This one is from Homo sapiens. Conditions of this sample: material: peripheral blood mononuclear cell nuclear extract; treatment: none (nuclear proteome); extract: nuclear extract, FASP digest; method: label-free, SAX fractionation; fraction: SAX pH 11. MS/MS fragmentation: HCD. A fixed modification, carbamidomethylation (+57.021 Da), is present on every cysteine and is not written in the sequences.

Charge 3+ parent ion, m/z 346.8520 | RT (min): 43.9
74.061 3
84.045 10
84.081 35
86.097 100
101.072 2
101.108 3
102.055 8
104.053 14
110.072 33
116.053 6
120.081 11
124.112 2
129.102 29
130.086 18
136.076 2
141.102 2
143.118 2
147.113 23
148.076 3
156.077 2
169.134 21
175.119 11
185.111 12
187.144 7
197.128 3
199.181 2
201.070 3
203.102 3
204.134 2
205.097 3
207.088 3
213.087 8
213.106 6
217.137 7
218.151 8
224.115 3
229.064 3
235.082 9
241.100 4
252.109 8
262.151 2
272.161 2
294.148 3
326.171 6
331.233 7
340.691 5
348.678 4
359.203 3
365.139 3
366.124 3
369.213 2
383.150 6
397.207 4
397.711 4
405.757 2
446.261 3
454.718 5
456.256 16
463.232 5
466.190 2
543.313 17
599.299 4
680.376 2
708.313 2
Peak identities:
147.113 → y(1)
74.061 → y(1)++
218.151 → y(2)
331.233 → y(3)
446.261 → y(4)
543.313 → y(5)
272.161 → y(5)++
680.376 → y(6)
340.691 → y(6)++
397.711 → y(7)++
463.232 → y(8)++
708.313 → b(6)
129.102 → y(1)-H2O
130.086 → y(1)-NH3
454.718 → y(8)-NH3++
217.137 → a(2)
213.087 → int PD
224.115 → int NH-CO
252.109 → int NH
326.171 → int PDL
383.150 → int MNH
397.207 → int PDLA
84.081 → imm. K-NH3
86.097 → imm. L/I
101.108 → imm. K
104.053 → imm. M
110.072 → imm. H
Top hit: LMNHPDLAK
ID confidence: 0.99
Modified residues: none
Calculated monoisotopic mass: 1037.5328 Da
Neutral mass: 1037.534 Da